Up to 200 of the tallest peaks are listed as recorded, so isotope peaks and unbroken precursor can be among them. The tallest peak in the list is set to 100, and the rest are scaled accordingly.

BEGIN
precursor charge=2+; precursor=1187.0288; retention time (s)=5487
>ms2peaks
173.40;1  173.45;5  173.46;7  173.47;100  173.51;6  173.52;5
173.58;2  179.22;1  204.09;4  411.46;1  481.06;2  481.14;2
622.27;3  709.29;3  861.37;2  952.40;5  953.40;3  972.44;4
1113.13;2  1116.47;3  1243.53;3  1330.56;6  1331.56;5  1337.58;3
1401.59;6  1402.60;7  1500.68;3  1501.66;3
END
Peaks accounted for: 622.27 -> y5, 709.29 -> y6 +S, 952.40 -> y8 +GW, 1243.53 -> y10 +QY, 1330.56 -> y11 +S, 1401.59 -> y12 +A, 1500.68 -> y13 +V, 953.40 -> y8 13C, 1331.56 -> y11 13C, 1402.60 -> y12 13C
Peptide matches:
#1 LTESPC(+58.01)ALVASQYGWSGNM(+15.99)ER (confidence 90%)
Formula: C100H153N27O36S2; Theoretical neutral mass: 2372.0413 Da; Order not shown by the fragments: L1-L8, Q12-Y13, G14-W15, G17-R21

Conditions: Source organism: Sus scrofa. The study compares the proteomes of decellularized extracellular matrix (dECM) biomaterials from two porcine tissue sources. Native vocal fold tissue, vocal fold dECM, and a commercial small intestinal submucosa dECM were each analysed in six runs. Conditions of this sample: material: vocal fold; treatment: decellularized. The proteins underwent trypsin digestion. The mass spectrometer was Orbitrap Fusion.